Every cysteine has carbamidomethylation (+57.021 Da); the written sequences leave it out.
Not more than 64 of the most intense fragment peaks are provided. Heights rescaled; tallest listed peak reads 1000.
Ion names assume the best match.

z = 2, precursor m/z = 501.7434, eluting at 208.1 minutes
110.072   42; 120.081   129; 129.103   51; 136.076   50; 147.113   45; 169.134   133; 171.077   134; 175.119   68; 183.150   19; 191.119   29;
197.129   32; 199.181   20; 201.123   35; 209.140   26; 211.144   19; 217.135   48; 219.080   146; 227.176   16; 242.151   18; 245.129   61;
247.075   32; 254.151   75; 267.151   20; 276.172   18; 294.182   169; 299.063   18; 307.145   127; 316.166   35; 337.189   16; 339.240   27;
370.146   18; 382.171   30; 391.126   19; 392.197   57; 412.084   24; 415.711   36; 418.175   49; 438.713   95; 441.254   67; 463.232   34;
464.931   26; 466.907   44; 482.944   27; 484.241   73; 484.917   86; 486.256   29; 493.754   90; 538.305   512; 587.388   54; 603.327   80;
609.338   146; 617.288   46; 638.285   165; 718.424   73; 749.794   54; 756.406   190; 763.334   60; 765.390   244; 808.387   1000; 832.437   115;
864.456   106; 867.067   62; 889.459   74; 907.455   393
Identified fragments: 147.113 -> y1, 294.182 -> y2, 441.254 -> y3, 538.305 -> y4, 609.338 -> y5, 756.406 -> y6, 247.075 -> b2, 129.103 -> y1-H2O, 276.172 -> y2-H2O, 219.080 -> a2, 316.166 -> int. FAP, 392.197 -> int. PFF, 463.232 -> int. FAPF, 120.081 -> Imm-F
Leading candidate: DMFAPFFK (99%)
PTMs: none
Elemental formula: C50H67N9O11S
Calculated mass: 1001.4681 Da
Precursor mass error: +4.2 ppm
Share of listed intensity explained: 28%
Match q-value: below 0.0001
Source protein: Ubiquinol-cytochrome C family reductase UQCRX/QCR9-like protein (BN1205_047565, A0A125YZ24)
Location: 59-66
Species: Toxoplasma gondii

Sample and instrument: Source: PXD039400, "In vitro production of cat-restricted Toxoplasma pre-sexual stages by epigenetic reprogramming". The study covers Homo sapiens and Toxoplasma gondii RH. Sample conditions: strain: RH AP2XII-1 mAID / AP2XI-2 mAID; material: infected human foreskin fibroblast cells; genotype: AP2XII-1 and AP2XI-2 conditional double knockdown (auxin-inducible degron); treatment: indole-3-acetic acid (AP2 depletion); time: 48 h; medium: DMEM with 10% fetal bovine serum. For digestion, trypsin was used. Mass spectrometer: Q Exactive HF.